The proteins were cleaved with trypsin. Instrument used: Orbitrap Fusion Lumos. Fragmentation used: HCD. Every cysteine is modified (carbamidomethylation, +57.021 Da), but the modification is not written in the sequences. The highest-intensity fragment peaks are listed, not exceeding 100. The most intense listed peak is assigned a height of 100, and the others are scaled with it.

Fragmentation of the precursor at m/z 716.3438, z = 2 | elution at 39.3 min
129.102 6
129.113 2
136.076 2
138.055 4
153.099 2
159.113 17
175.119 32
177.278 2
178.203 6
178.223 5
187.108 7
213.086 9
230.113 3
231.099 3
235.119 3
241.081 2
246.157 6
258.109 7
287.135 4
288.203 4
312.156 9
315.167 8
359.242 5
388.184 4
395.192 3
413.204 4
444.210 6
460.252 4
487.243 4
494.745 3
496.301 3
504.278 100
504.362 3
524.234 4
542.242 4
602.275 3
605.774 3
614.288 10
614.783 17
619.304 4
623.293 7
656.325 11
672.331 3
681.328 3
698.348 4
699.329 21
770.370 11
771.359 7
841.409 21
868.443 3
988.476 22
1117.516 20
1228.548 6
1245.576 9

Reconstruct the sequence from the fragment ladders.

The 2+ precursor ion, m/z 716.3438, has neutral mass 1430.673 Da.

Reading from the C-terminal end, the y series starts at water plus a proton (19.018):
y1 175.119: +156.101 = R
y2 246.157: +71.038 = A
y3 359.242: +113.085 = L/I
y4 496.301: +137.059 = H
y5 656.325: +160.024 = C(+57.02)
y6 770.370: +114.045 = N
y7 841.409: +71.039 = A
y8 988.476: +147.067 = F
y9 1117.516: +129.040 = E
y10 1245.576: +128.060 = Q
Subtract the last y ion from the whole peptide (MH+): 186.10 = a gap that fits S + V (order open)

The b series goes from the N-terminus, and its starting value is a proton (1.007):
b2 187.108: +186.101 = a gap that fits S + V (order open)
b3 315.167: +128.059 = Q
b4 444.210: +129.043 = E

Partial sequence: [gap 186.101]QEFANCHLAR. Any L could be I.

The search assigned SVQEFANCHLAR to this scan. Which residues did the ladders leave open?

SV accounts for the 186.101 gap (calc. 186.100).
Its calculated mass is 1430.672 Da, and the precursor gives 1430.673.

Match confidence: 99%
Interpreted peaks:
  175.119 y1
  246.157 y2
  359.242 y3
  496.301 y4
  656.325 y5
  770.370 y6
  841.409 y7
  988.476 y8
  494.745 y8++
  1117.516 y9
  1245.576 y10
  623.293 y10++
  187.108 b2
  315.167 b3
  444.210 b4
  1228.548 y10-NH3
  614.288 y10-H2O++
  614.783 y10-NH3++
  159.113 a2
  230.113 internal-QE-CO
  258.109 internal-QE
  129.113 immonium R